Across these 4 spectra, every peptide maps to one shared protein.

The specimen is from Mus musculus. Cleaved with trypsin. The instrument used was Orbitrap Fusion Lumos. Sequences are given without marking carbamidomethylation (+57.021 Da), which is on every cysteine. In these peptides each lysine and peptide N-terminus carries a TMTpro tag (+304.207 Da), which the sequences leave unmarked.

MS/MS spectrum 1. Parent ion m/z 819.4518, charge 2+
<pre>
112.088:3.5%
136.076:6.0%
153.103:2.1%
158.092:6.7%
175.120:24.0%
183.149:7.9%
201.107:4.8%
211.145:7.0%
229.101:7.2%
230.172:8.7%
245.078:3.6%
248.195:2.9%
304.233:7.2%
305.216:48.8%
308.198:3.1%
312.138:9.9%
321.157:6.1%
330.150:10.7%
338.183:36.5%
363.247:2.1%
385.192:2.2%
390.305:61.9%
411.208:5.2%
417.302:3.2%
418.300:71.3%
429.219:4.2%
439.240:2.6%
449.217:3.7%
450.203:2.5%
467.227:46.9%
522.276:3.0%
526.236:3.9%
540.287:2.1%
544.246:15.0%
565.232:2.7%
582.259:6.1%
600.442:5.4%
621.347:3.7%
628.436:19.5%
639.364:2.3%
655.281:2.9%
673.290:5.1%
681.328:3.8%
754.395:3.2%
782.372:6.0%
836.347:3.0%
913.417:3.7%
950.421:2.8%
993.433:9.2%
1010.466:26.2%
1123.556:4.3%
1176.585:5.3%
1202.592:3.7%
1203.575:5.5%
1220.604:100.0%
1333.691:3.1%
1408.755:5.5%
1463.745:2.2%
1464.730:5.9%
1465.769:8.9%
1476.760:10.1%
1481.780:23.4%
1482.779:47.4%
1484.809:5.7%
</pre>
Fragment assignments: {"y1": 175.120, "y2": 338.183, "y3": 467.227, "y4": 582.259, "y5": 681.328, "y6": 782.372, "y7": 913.417, "y8": 1010.466, "y9": 1123.556, "y10": 1220.604, "b1": 418.300, "b3": 628.436, "y1-NH3": 158.092, "y2-NH3": 321.157, "y3-H2O": 449.217, "y3-NH3": 450.203, "y4-NH3": 565.232, "y8-NH3": 993.433, "y10-H2O": 1202.592, "y10-NH3": 1203.575, "a1": 390.305, "a3": 600.442, "int. PL-CO": 183.149, "int. PM-CO": 201.107, "int. PL": 211.145, "int. PM": 229.101, "int. DE": 245.078, "int. PLP": 308.198, "int. PMT-H2O": 312.138, "int. PMT": 330.150, "int. PMTV": 429.219, "int. PLPM": 439.240, "int. PLPMT": 540.287, "int. PMTVD": 544.246, "int. PMTVDE": 673.290, "Imm-R-NH3": 112.088, "Imm-Y": 136.076, "intact tag": 305.216}
Likeliest peptide: IPLPMTVDEYR (confidence 99%)

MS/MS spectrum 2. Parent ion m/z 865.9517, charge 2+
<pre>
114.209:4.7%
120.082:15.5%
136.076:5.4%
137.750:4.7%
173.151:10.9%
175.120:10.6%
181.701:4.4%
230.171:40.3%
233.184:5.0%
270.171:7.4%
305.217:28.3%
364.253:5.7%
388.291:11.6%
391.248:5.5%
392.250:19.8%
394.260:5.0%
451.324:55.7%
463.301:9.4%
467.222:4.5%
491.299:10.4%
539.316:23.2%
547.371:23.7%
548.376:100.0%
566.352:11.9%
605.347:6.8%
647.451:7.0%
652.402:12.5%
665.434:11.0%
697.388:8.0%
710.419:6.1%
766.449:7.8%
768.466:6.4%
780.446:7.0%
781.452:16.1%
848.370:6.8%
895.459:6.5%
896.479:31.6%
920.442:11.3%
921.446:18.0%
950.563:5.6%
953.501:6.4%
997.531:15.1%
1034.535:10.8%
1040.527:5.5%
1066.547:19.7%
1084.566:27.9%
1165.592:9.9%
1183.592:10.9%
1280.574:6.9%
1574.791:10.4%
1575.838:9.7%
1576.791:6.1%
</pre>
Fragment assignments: {"y1": 451.324, "y2": 566.352, "y3": 697.388, "b1": 491.299, "b2": 605.347, "b5": 921.446, "b6": 1034.535, "b7": 1165.592, "a1": 463.301, "intact tag": 305.217}
Likeliest peptide: WNSNDLMDK (confidence 90%)
Probably mixed in: SFLEDTSVPK/2 at m/z 866.00, with b2 539.316, y2 548.376, b3 652.402, b4 781.452, b5 896.479, b6 997.531

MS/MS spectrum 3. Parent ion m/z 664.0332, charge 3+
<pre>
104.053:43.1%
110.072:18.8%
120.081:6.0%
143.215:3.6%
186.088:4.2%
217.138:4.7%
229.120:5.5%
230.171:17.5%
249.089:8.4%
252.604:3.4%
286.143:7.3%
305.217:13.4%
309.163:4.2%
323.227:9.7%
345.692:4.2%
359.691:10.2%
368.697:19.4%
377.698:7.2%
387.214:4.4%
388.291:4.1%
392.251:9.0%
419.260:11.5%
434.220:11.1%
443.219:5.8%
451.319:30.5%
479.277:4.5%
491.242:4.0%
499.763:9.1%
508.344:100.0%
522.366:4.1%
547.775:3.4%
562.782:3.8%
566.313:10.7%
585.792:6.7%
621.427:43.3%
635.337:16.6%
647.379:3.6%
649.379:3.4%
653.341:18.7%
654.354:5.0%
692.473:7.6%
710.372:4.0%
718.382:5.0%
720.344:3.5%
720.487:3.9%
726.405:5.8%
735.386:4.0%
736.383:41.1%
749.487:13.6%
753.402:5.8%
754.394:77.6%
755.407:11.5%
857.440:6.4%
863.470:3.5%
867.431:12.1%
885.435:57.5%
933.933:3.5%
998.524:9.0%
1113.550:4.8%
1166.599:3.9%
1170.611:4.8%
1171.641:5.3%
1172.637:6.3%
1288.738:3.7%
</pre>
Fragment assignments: {"y1": 451.319, "y2": 508.344, "y3": 621.427, "y4": 692.473, "y5": 749.487, "b1": 392.251, "b2": 479.277, "b3": 566.313, "b4": 653.341, "b5": 754.394, "b6": 885.435, "b7": 998.524, "b8": 1113.550, "b4-H2O": 635.337, "b5-H2O": 736.383, "b6-H2O": 867.431, "a6": 857.440, "int. GAG": 186.088, "int. LD": 229.120, "int. LDG": 286.143, "Imm-M": 104.053, "intact tag": 305.217}
Likeliest peptide: SSSSTMLDGAGALGK (confidence 99%)

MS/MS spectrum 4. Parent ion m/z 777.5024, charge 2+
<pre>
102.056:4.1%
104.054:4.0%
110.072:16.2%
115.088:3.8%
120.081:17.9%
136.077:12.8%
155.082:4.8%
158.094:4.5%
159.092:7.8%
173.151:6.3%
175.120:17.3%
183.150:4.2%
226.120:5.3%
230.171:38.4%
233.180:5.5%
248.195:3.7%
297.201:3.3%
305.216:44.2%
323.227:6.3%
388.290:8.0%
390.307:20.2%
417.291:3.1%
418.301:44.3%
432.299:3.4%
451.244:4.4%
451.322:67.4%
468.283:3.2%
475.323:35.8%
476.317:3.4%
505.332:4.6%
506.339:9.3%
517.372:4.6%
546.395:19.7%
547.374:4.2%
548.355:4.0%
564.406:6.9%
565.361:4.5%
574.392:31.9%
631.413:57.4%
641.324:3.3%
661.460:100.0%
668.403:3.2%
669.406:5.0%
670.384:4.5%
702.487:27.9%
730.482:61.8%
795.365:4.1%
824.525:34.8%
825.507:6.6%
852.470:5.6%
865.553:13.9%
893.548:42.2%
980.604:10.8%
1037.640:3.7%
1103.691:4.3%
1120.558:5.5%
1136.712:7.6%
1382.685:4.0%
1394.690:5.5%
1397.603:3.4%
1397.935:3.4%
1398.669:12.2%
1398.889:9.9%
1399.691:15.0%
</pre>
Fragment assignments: {"y1": 451.322, "y2": 564.406, "y3": 661.460, "y4": 824.525, "y8": 1136.712, "b1": 418.301, "b2": 475.323, "b3": 574.392, "b4": 631.413, "b5": 730.482, "b6": 893.548, "b8": 1103.691, "a1": 390.307, "a3": 546.395, "a5": 702.487, "a6": 865.553, "Imm-Y": 136.077, "intact tag": 305.216}
Likeliest peptide: LGVGVYPIK (confidence 99%)

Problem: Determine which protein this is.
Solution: Membrane-associated phosphatidylinositol transfer protein 2 (Pitpnm2, Q6ZPQ6).

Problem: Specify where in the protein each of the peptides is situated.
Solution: IPLPMTVDEYR (8-18), WNSNDLMDK (363-371), SSSSTMLDGAGALGK (686-700), LGVGVYPIK (1062-1070).

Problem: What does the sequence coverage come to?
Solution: Residues covered: 44; residues in the protein: 1335; coverage: 3%.